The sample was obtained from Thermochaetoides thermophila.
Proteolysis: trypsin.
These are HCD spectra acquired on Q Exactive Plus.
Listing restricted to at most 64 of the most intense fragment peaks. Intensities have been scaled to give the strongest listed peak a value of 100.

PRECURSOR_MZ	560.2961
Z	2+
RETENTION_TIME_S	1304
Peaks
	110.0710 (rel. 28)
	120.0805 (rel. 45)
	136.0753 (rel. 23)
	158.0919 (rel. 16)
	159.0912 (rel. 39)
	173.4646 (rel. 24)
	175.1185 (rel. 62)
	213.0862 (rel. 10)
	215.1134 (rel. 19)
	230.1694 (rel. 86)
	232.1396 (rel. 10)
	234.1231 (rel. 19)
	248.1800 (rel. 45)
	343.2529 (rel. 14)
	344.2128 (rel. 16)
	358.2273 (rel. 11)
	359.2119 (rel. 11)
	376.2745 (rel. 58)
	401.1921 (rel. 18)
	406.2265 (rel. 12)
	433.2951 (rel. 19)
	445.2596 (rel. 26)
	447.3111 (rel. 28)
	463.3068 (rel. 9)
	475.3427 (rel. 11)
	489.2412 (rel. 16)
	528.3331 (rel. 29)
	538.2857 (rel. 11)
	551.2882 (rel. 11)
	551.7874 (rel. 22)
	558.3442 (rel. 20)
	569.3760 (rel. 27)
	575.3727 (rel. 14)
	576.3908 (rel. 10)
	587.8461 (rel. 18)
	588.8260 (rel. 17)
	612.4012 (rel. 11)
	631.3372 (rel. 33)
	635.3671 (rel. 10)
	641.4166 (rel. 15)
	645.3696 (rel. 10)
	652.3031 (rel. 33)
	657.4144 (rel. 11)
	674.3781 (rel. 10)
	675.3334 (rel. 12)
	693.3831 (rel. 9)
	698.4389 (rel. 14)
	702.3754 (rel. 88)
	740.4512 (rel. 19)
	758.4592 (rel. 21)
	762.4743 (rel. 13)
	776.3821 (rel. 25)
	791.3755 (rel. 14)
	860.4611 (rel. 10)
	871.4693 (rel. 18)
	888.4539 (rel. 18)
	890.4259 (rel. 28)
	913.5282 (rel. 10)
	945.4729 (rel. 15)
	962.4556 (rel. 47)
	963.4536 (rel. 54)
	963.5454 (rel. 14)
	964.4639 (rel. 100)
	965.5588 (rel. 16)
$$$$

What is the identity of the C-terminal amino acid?
R (arginine).

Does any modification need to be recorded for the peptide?
Yes: a TMT 6/10/11-plex tag on the N-terminus.

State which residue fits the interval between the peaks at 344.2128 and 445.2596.
Here the gap is 101.0468, a match for threonine (T) with its residue mass of 101.0477.

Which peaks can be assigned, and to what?
702.3754 b(4); 230.1694 intact tag; 175.1185 y(1); 159.0912 W immonium; 631.3372 b(3); 445.2596 b(2); 776.3821 y(6); 551.7874 precursor-NH3 2+; 215.1134 y(2)-NH3; 888.4539 b(5); 401.1921 y(3)-NH3; 158.0919 y(1)-NH3; 344.2128 b(1); 945.4729 b(6); 675.3334 y(5); 551.2882 precursor-H2O 2+; 860.4611 a(5); 674.3781 a(4); 232.1396 y(2)

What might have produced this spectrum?
[+229.1629]-NTWAWGR
Estimated probability: 99%
Other possibilities: none close